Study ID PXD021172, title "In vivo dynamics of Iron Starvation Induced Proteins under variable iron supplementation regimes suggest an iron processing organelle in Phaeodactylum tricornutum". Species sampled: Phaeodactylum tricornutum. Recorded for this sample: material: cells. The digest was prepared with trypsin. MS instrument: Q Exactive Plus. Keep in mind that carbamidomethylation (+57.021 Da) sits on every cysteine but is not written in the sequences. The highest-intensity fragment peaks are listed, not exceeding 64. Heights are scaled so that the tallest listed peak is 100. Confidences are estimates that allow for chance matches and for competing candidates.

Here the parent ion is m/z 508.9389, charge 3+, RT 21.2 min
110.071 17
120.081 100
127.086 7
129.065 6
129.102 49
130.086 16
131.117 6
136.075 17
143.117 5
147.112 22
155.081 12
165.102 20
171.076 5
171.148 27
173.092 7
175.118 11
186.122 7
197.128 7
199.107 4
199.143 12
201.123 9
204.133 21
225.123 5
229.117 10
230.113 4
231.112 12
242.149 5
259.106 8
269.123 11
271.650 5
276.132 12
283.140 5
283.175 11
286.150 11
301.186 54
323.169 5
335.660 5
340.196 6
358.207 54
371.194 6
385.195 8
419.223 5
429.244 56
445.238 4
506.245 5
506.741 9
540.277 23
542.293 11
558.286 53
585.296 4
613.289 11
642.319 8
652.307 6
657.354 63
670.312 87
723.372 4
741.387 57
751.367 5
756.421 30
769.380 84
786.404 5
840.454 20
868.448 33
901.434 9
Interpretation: ERPTEGVVVEAGPGK [confident, 99%]
Mods: none; Elemental formula: C65H109N19O23; Theoretical neutral mass: 1523.7944 Da; Precursor mass error: +0.3 ppm; Share of listed intensity explained: 75%; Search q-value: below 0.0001; Source protein: 20 kDa chaperonin, chloroplastic (PTTT1_LOCUS34594, A0A8J9SBI9); Location: 31-45; Organism: Phaeodactylum tricornutum; Neutral mass: 1523.795 Da
Assigned peaks: int(GP-CO) at 127.086 | int(AG) at 129.065 | y1-H2O at 129.102 | y1-NH3 at 130.086 | y1 at 147.112 | int(GP) at 155.081 | int(VV-CO) at 171.148 | y2-H2O at 186.122 | int(PT) at 199.107 | int(VV) at 199.143 | int(VE-CO) at 201.123 | y2 at 204.133 | int(VE) at 229.117 | b2-NH3 at 269.123 | int(AGPG) at 283.140 | y3-H2O at 283.175 | b2 at 286.150 | y3 at 301.186 | b6++ at 335.660 | y4-H2O at 340.196 | y4 at 358.207 | b7++ at 385.195 | y5 at 429.244 | y6-H2O at 540.277 | y6 at 558.286 | a5 at 585.296 | b5 at 613.289 | a6 at 642.319 | b6-H2O at 652.307 | y7 at 657.354 | b6 at 670.312 | a7 at 741.387 | b7-H2O at 751.367 | y8 at 756.421 | b7 at 769.380 | a8 at 840.454 | b8 at 868.448